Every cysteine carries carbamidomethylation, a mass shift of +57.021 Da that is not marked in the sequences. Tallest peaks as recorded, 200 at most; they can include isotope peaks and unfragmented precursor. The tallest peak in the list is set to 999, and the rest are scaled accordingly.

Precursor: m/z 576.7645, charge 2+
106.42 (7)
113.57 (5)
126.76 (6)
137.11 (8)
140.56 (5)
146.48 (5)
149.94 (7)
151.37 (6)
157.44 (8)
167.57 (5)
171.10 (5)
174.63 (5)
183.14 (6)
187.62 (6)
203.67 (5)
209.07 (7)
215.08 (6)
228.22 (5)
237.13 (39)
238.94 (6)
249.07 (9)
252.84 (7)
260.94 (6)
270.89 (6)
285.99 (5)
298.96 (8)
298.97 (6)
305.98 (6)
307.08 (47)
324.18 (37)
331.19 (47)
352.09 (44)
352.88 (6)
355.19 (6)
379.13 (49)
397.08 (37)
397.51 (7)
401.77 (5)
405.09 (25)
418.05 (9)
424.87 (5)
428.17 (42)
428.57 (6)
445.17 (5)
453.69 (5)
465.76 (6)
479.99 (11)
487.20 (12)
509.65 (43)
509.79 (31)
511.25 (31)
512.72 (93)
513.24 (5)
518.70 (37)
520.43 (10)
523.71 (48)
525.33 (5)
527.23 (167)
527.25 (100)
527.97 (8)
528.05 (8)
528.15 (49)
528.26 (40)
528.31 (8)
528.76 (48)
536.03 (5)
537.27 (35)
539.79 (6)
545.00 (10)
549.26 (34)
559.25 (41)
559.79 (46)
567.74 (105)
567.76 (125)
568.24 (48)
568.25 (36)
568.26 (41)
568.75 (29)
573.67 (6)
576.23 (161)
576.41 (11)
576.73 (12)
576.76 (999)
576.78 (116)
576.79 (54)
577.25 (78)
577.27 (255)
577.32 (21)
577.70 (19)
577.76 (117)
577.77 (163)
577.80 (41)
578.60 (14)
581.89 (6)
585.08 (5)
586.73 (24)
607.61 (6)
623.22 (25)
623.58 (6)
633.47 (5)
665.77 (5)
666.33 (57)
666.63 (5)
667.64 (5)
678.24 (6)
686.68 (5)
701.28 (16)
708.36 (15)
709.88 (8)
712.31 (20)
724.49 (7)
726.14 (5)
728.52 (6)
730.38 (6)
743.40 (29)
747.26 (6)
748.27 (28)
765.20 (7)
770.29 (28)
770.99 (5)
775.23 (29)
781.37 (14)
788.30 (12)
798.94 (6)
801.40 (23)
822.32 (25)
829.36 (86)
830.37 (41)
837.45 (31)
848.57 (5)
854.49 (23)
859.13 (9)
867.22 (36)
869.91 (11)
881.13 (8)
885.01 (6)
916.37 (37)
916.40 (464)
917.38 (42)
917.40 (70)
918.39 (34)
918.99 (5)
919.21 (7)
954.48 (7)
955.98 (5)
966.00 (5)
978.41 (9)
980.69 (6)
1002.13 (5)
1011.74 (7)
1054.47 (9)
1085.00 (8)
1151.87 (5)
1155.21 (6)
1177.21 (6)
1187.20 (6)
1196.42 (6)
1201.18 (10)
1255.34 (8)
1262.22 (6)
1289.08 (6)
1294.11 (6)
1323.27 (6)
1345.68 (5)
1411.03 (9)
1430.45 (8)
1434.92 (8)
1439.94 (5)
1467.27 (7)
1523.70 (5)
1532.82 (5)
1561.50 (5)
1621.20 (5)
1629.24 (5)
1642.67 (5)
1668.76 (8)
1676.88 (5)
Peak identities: 487.20: y3, 829.36: y6, 916.40: y7, 527.23: y8(2+), 666.33: b6, 567.76: p-H2O(2+), 576.76: p(2+), 568.26: p-H2O(2+) iso1, 830.37: y6 iso1, 917.40: y7 iso1
Sequences that fit:
#1 VHSGERPY(+79.97)K | 80%
#2 none of these | 20%
Measured neutral mass: 1151.514 Da

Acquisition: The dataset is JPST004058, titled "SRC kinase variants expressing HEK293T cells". Sample: Homo sapiens. Experimental condition: strain: HEK293T; material: cell lysate; extract: TiO2 phosphopeptide enrichment. Cleavage enzyme: trypsin.